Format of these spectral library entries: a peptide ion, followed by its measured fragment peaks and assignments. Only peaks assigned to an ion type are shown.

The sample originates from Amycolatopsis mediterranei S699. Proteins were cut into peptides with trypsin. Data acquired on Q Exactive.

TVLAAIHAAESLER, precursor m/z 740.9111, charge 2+
[110.071, 12%] <immonium H>
[173.128, 50%] <a2>
[175.119, 16%] <y1>
[185.128, 4%] <LA internal>
[201.123, 53%] <b2>
[209.104, 4%] <HA internal>
[251.150, 4%] <IH internal>
[256.164, 10%] <LAA internal>
[314.207, 23%] <b3>
[385.242, 15%] <b4>
[428.285, 6%] <a5>
[438.271, 22%] <b5-H2O>
[456.281, 24%] <b5>
[456.729, 31%] <y8 2+>
[504.275, 5%] <y4>
[548.792, 11%] <y10 2+>
[551.354, 3%] <b6-H2O>
[584.309, 16%] <y11 2+>
[640.851, 29%] <y12 2+>
[688.412, 3%] <b7-H2O>
[704.359, 27%] <y6>
[706.416, 4%] <b7>
[775.394, 54%] <y7>
[912.453, 100%] <y8>
[1025.535, 36%] <y9>
[1096.564, 32%] <y10>
[1167.612, 33%] <y11>
[1280.706, 17%] <y12>
Match confidence: 0.99

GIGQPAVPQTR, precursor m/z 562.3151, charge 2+
[86.097, 7%] <immonium L/I>
[101.071, 7%] <immonium Q>
[143.118, 36%] <a2>
[169.098, 5%] <PA internal>
[171.112, 28%] <b2>
[175.119, 2%] <y1>
[186.087, 9%] <GQ internal>
[197.127, 2%] <VP internal>
[228.134, 2%] <b3>
[268.166, 3%] <PAV internal>
[299.170, 2%] <IGQ internal>
[338.181, 2%] <b4-H2O>
[356.196, 3%] <b4>
[384.721, 9%] <y7 2+>
[484.252, 6%] <y4-NH3>
[501.277, 30%] <y4>
[671.381, 5%] <y6>
[768.434, 100%] <y7>
Match confidence: 0.99